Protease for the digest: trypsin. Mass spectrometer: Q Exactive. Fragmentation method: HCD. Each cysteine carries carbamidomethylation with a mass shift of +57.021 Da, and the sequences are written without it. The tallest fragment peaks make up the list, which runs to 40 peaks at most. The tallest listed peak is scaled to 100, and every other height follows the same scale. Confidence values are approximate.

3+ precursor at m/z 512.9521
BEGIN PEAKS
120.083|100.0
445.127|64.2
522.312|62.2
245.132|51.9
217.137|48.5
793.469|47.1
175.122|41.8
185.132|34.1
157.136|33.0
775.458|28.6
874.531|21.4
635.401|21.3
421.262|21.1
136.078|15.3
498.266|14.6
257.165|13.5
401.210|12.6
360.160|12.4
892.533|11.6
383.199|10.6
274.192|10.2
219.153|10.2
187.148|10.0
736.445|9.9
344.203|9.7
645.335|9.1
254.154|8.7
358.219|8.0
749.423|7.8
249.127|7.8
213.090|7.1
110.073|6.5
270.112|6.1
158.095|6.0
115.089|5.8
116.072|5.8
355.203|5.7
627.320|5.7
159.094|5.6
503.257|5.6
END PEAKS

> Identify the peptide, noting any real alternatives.
IATDPFVGTLTFVR
Reliability: 99%
Other possibilities: nothing close

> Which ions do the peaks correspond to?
{"immonium F": 120.083, "y4": 522.312, "internal PF": 245.132, "internal PF-CO": 217.137, "y7": 793.469, "y1": 175.122, "b2": 185.132, "a2": 157.136, "y7-H2O": 775.458, "y8-H2O": 874.531, "y5": 635.401, "y3": 421.262, "b5": 498.266, "y2-NH3": 257.165, "b4": 401.210, "internal DPF": 360.160, "y8": 892.533, "b4-H2O": 383.199, "y2": 274.192, "y6": 736.445, "internal PFV": 344.203, "b6": 645.335, "internal TF": 249.127, "internal DP": 213.090, "y1-NH3": 158.095, "b6-H2O": 627.320}

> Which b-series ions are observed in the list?
b2, b4, b5 and b6.